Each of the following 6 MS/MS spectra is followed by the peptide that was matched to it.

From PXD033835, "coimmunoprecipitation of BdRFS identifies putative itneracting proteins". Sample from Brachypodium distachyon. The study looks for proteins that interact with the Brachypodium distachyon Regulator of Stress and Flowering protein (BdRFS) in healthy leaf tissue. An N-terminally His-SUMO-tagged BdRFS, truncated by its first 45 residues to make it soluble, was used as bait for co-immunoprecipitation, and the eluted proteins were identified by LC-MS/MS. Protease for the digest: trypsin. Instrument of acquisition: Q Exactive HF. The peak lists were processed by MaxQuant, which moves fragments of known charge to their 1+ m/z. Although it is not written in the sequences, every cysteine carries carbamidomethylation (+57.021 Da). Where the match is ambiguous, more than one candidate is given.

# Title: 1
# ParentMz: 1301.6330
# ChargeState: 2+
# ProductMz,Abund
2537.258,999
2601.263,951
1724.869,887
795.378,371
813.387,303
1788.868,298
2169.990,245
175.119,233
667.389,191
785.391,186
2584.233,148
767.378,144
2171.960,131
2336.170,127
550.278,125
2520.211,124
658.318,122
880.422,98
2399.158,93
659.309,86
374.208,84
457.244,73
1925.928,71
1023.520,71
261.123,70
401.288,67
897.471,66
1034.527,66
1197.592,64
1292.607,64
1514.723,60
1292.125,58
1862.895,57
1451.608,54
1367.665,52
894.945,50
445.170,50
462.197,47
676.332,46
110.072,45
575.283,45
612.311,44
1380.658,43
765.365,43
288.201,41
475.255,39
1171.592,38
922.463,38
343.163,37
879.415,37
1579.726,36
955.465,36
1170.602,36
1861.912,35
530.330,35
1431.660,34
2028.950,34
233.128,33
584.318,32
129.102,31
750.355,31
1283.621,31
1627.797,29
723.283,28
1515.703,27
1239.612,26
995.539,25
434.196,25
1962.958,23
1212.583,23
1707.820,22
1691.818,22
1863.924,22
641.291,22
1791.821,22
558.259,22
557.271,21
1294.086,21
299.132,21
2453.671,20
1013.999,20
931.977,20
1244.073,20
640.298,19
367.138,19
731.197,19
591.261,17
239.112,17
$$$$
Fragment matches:
175.119: y1 +R
288.201: y2 +L
401.288: y3 +L
530.330: y4 +E
667.389: y5 +H
897.471: y7 +TE
1034.527: y8 +H
1197.592: y9 +Y
1431.660: y11 +SM[+15.9949]
1691.818: y13 +IF
1788.868: y14 +P
894.945: y14++
1925.928: y15 +H
1013.999: y16++ +T
299.132: b3 +NSP
462.197: b4 +Y
575.283: b5 +L
676.332: b6 +T
813.387: b7 +H
1023.520: b9 +PI
1170.602: b10 +F
1367.665: y11-CH4SO
1724.869: y14-CH4SO
2336.170: y19-CH4SO
445.170: b4-NH3
557.271: b5-H2O
558.259: b5-NH3
658.318: b6-H2O
659.309: b6-NH3
795.378: b7-H2O
1239.612: b11-H2O
785.391: a7
1292.125: parent-H2O++
1292.607: parent-NH3++
2601.263: parent
374.208: PYL internal
475.255: PYLT internal
612.311: PYLTH internal
110.072: immonium H
Leading candidate: NSPYLTHPIFSM[+15.9949]YHTEHELLR as its M+1 isotope, 99%
Chemical formula: C118H173N31O34S | Theoretical neutral mass: 2600.2482 Da | Explained intensity: 60% | Backbone bonds with an ion: 16 of 20 | Observed mass: 2601.251 Da (M+1 peak)

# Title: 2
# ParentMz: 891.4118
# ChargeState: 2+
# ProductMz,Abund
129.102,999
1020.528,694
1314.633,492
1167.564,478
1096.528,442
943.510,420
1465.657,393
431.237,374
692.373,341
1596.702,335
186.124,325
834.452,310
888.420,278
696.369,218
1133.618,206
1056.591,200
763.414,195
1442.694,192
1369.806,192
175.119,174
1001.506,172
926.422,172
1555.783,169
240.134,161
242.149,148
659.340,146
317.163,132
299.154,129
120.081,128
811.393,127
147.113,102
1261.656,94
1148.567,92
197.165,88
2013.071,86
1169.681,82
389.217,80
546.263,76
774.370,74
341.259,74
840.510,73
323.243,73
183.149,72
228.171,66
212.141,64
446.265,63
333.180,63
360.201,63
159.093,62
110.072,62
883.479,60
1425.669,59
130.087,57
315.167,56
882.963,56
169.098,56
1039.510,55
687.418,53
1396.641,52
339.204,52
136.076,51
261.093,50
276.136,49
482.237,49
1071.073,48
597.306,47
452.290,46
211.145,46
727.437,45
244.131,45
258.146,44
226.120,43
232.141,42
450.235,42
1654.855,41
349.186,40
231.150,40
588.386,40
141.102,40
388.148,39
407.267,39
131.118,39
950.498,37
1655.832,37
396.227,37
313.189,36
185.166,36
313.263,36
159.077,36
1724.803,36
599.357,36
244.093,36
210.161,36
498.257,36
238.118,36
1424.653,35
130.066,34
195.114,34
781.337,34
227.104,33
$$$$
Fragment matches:
175.119: y1 +R
482.237: y4 +SGY
692.373: y6 +PL
763.414: y7 +A
834.452: y8 +A
1020.528: y9 +W
1133.618: y10 +I
261.093: b2 +ME
136.076: immonium Y
159.093: immonium W
Leading candidate: MEGSN[+0.9840]EIWAAPLSGYR, 90%
Chemical formula: C78H116N20O26S | Theoretical neutral mass: 1780.8090 Da | Explained intensity: 17% | Backbone bonds with an ion: 8 of 15 | Observed mass: 1780.809 Da

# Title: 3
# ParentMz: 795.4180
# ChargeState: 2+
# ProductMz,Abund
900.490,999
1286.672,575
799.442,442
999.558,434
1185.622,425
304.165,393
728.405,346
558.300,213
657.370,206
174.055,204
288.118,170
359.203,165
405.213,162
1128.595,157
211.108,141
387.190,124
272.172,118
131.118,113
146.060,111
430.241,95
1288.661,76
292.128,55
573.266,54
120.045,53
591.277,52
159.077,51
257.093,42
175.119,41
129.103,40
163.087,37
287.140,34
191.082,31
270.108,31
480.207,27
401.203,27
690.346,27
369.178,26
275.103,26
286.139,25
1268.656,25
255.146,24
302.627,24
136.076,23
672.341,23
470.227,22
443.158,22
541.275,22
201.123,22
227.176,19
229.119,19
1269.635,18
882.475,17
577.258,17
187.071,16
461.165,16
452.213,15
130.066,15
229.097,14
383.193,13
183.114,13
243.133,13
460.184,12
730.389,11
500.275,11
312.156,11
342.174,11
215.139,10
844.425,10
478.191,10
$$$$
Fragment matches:
175.119: y1 +R
272.172: y2 +P
359.203: y3 +S
430.241: y4 +A
558.300: y5 +Q
657.370: y6 +V
728.405: y7 +A
799.442: y8 +A
900.490: y9 +T
999.558: y10 +V
1128.595: y11 +E
1185.622: y12 +G
1286.672: y13 +T
304.165: b2 +LW[+3.9949]
405.213: b3 +T
591.277: b5 +GE
690.346: b6 +V
255.146: y2-NH3
342.174: y3-NH3
541.275: y5-NH3
882.475: y9-H2O
1268.656: y13-H2O
1269.635: y13-NH3
573.266: b5-H2O
672.341: b6-H2O
844.425: b8-H2O
159.077: TG internal
183.114: VT-H2O internal
187.071: GE internal
201.123: VT internal
211.108: EV-H2O internal
229.119: EV internal
270.108: TGE-H2O internal
286.139: GEV internal
288.118: TGE internal
292.128: W[+3.9949]T internal
387.190: TGEV internal
401.203: EVTA internal
478.191: W[+3.9949]TGE internal
Leading candidate: LW[+3.9949]TGEVTAAVQASPR, 90%
Chemical formula: C69H112N20O23 | Theoretical neutral mass: 1588.8209 Da | Explained intensity: 84% | Backbone bonds with an ion: 13 of 14 | Observed mass: 1588.821 Da

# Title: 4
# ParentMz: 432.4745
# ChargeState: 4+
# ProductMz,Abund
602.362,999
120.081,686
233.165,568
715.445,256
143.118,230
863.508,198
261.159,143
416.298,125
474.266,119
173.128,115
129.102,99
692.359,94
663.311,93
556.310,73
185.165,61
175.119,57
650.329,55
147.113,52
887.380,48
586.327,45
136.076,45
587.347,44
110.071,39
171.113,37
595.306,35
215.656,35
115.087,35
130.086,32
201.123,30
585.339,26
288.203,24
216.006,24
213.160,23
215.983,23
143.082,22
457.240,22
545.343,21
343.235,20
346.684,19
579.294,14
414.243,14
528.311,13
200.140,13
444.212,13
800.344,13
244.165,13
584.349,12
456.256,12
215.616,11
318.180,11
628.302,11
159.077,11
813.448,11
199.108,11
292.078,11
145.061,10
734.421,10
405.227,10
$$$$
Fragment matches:
147.113: y1 +K
628.302: y6
800.344: y8 +GD
887.380: y9 +S
200.140: b2 +KA
457.240: b5 +GAE
556.310: b6 +V
129.102: y1-H2O
130.086: y1-NH3
120.081: b3-H2O++
528.311: a6
110.071: immonium H
Leading candidate: KAGAEVIGISGDDAASHK as its M+1 isotope, 85% or anything else, 15%
Chemical formula: C72H120N22O27 | Theoretical neutral mass: 1724.8693 Da | Explained intensity: 22% | Backbone bonds with an ion: 7 of 17 | Observed mass: 1725.869 Da (M+1 peak)

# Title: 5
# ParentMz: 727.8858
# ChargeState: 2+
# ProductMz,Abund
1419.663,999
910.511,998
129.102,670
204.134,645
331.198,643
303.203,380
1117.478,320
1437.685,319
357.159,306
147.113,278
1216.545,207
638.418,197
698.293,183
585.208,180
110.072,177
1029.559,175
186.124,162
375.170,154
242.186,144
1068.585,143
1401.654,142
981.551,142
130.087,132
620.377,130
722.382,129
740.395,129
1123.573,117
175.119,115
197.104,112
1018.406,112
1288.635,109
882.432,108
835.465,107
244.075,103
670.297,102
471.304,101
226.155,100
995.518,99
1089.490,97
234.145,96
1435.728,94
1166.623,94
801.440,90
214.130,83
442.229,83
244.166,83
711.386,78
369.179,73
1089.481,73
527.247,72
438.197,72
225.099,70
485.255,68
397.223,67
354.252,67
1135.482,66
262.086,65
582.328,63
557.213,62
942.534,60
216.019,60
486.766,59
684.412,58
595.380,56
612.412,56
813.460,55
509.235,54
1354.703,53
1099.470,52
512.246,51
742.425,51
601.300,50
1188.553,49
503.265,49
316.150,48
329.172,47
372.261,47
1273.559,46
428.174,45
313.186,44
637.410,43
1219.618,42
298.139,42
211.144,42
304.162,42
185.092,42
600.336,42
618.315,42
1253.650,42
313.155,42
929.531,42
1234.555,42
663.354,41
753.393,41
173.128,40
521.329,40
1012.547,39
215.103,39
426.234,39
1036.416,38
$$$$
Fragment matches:
147.113: y1 +K
234.145: y2 +S
331.198: y3 +P
942.534: y8
1029.559: y9 +S
1166.623: y10 +H
1253.650: y11 +S
1354.703: y12 +T
512.246: b5
753.393: b7 +LQ
882.432: b8 +E
995.518: b9 +L
1123.573: b10 +Q
129.102: y1-H2O
130.087: y1-NH3
313.186: y3-H2O
442.229: y4-NH3
304.162: b6-H2O++
173.128: a2
110.072: immonium H
Leading candidate: VTSHSLQELQPSK as its M+1 isotope, 99%
Chemical formula: C62H104N18O22 | Theoretical neutral mass: 1452.7573 Da | Explained intensity: 24% | Backbone bonds with an ion: 11 of 12 | Observed mass: 1453.757 Da (M+1 peak)

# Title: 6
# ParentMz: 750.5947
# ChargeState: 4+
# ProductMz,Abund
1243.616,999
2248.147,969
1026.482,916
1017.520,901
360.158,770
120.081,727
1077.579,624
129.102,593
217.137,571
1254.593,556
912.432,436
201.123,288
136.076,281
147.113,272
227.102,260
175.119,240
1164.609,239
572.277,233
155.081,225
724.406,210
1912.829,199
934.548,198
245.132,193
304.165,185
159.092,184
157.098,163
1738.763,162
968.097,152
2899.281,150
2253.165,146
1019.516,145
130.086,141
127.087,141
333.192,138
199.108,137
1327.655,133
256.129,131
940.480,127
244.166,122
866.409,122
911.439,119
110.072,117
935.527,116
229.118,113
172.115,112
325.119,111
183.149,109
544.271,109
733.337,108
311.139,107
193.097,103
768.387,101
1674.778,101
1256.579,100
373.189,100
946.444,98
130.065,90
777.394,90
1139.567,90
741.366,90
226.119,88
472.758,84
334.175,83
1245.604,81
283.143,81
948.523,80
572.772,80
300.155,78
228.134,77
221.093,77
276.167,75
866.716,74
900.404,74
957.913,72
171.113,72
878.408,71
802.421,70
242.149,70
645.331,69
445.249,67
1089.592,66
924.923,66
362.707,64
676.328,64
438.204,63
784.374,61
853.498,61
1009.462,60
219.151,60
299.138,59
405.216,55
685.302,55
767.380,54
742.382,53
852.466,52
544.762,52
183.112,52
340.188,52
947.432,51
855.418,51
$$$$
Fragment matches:
147.113: y1 +K
333.192: y2 +W
572.277: y8++
1738.763: y13
1912.829: y15 +SS
157.098: b2 +VG
304.165: b3 +F
544.271: b9++
130.086: y1-NH3
1674.778: y13-CH4SO
1026.482: b18-H2O++
129.102: a2
276.167: a3
110.072: immonium H
120.081: immonium F
136.076: immonium Y
159.092: immonium W
Leading candidate: VGFVFREHN[+0.9840]SSPGYYDGRYWTM[+15.9949]WK, 85% or anything else, 15%
Chemical formula: C140H187N35O38S | Theoretical neutral mass: 2998.3497 Da | Explained intensity: 25% | Backbone bonds with an ion: 7 of 23 | Observed mass: 2998.350 Da